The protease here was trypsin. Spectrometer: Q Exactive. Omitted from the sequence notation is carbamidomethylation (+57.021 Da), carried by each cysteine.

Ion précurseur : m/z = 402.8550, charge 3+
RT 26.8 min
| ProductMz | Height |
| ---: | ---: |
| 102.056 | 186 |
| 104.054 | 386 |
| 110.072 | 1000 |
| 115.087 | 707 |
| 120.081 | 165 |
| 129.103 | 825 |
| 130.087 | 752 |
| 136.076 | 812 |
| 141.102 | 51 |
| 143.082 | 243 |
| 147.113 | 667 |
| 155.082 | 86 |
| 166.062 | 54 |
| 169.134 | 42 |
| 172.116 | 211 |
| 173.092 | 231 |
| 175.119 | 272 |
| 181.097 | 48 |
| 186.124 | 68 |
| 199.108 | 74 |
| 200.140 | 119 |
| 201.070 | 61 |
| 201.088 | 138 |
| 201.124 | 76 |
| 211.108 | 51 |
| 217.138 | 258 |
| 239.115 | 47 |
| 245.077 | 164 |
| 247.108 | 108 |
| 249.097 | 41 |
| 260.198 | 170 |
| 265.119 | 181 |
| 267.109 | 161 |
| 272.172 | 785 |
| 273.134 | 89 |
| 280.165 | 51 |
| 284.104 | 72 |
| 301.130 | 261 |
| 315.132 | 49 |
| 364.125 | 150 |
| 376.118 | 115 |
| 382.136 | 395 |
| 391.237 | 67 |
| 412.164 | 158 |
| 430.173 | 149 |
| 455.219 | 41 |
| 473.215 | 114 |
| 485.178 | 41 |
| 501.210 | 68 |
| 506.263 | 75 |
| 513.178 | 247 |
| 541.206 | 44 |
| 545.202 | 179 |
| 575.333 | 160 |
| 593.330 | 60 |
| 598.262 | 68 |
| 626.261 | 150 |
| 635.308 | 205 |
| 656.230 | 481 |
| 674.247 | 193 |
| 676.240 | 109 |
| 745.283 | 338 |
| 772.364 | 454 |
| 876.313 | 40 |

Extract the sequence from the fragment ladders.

Precursor neutral mass is 1205.543 Da (m/z 402.8550, charge state 3+).

y fragments, read from the C-terminus, starting with one water and one proton (19.018):
y1 147.113: +128.095 = K
y2 260.198: +113.085 = L/I
y3 391.237: +131.039 = M
y4 506.263: +115.026 = D
y5 635.308: +129.045 = E
y6 772.364: +137.056 = H
Last y ion to MH+: 434.19 = unidentified residues

Together the steps give (434.19 Da)HEDMLK, with each open stretch written as its mass. L stands for leucine or isoleucine, which have the same mass.

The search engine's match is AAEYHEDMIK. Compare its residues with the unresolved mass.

434.19 = AAEY (calculated 434.180)
The whole peptide comes to 1205.539 Da, against 1205.543 measured.

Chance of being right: 99%
Fragment assignments:
* 110.072 = immonium H
* 129.103 = y1-H2O
* 136.076 = immonium Y
* 130.087 = y1-NH3
* 115.087 = a2
* 147.113 = y1
* 772.364 = y6
* 382.136 = internal-HED
* 104.054 = immonium M
* 513.178 = internal-HEDM
* 143.082 = b2
* 635.308 = y5
* 102.056 = immonium E
* 545.202 = internal-YHED
* 260.198 = y2
* 412.164 = internal-EYH-H2O
* 364.125 = internal-HED-H2O
* 430.173 = internal-EYH
* 376.118 = internal-EDM
* 506.263 = y4
* 501.210 = internal-AEYH
* 391.237 = y3